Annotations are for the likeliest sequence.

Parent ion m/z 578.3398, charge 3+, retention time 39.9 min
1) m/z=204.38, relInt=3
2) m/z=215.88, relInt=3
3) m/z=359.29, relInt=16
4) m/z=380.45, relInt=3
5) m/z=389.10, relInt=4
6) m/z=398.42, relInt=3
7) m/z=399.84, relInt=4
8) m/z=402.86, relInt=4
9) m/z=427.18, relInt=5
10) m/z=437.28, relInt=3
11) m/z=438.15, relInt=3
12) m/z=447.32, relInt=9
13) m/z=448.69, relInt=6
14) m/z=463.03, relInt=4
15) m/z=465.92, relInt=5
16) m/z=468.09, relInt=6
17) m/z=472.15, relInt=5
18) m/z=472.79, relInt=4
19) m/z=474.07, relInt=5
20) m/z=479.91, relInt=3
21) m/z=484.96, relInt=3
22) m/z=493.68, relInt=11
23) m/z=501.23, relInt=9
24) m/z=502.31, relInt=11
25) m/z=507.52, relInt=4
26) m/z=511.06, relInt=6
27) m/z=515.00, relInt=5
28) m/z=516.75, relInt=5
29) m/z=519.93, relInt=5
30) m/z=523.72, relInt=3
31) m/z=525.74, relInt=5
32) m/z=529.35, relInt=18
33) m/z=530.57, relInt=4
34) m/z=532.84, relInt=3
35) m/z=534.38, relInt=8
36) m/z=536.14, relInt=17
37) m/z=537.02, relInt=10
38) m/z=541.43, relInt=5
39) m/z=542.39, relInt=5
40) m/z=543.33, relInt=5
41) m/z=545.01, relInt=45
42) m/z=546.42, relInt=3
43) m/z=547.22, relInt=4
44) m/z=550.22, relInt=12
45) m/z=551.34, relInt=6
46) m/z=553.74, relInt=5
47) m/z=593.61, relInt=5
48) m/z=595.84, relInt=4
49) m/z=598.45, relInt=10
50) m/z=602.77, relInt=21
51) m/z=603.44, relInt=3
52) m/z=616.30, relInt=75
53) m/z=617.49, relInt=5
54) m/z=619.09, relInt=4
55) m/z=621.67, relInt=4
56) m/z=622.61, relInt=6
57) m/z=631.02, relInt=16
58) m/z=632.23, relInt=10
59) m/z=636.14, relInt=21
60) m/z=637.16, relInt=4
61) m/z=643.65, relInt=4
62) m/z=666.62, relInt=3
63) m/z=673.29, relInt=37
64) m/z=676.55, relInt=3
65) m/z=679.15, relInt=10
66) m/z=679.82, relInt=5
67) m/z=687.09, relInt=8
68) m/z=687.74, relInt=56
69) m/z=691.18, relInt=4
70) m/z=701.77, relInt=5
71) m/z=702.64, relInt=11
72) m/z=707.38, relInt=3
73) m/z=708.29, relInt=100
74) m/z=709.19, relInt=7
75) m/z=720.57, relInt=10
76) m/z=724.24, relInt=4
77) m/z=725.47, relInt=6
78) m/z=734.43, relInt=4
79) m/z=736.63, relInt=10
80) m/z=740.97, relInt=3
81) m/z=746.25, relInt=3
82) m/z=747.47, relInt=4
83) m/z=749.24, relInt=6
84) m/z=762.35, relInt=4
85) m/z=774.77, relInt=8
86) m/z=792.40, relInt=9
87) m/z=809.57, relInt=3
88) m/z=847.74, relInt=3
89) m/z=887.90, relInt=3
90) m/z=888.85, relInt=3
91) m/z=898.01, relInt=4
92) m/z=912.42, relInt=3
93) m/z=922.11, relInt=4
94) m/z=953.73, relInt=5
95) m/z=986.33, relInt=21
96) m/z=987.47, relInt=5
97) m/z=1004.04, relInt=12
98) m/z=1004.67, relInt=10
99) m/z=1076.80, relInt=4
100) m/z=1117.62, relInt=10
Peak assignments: y3 +PSR (359.29), y5 +GI (529.35), y6 +S (616.30), b6 (702.64), b9 +SQS (1004.67), b10 +I (1117.62), b11 2+ +S (602.77), b13 2+ +GI (687.74), b14 2+ +P (736.63), y6-H2O (598.45), b13-H2O 2+ (679.15), y6 13C (617.49)
Sequence: LLIKYASQSISGIPSR
Probability correct: 0.99
Mods: none | Chemical formula: C78H133N21O23 | Precursor mass error: +5.3 ppm | Share of listed intensity explained: 27% | Cleavages seen: 6 of 15 | Precursor neutral mass: 1731.998 Da | Residues whose order the peaks leave open: L1-A6, S7-S9, G12-I13, S15-R16

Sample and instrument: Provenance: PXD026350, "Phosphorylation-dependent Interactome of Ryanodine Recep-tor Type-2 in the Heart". Sample species: Mus musculus. Sample details: material: heart ventricle lysate. Protease for the digest: trypsin. Instrument = LTQ Orbitrap Discovery; fragmentation = CID. MS2 resolution: low (0.5 m/z tolerance).